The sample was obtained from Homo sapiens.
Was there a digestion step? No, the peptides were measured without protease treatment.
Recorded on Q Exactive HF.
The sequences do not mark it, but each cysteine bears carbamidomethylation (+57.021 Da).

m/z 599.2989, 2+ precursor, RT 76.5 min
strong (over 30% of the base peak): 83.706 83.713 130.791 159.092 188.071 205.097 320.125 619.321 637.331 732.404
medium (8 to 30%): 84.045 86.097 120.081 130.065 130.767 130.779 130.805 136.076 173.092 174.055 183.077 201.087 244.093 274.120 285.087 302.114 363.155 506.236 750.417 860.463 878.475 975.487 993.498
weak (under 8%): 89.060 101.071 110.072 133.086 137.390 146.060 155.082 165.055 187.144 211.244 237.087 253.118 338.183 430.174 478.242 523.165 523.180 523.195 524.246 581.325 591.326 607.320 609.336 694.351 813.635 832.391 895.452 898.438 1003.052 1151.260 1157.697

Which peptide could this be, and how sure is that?
EAVSHLLQDW (0.99)

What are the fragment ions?
84.045 imm E-H2O | 86.097 imm L/I | 101.071 imm Q | 110.072 imm H | 159.092 imm W | 173.092 a2 | 183.077 b2-H2O | 201.087 b2 | 205.097 y1 | 244.093 internal-QD | 302.114 y2-H2O | 320.125 y2 | 338.183 internal-SHL | 430.174 y3-H2O | 506.236 b5-H2O | 524.246 b5 | 609.336 a6 | 619.321 b6-H2O | 637.331 b6 | 732.404 b7-H2O | 750.417 b7 | 860.463 b8-H2O | 878.475 b8 | 898.438 y7 | 975.487 b9-H2O | 993.498 b9

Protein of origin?
Midasin (MDN1, Q9NU22), residues 3736 to 3745.

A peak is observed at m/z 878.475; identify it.
The signal at m/z 878.475 is annotated b8: the first 8 residues (EAVSHLLQ), charge 1+.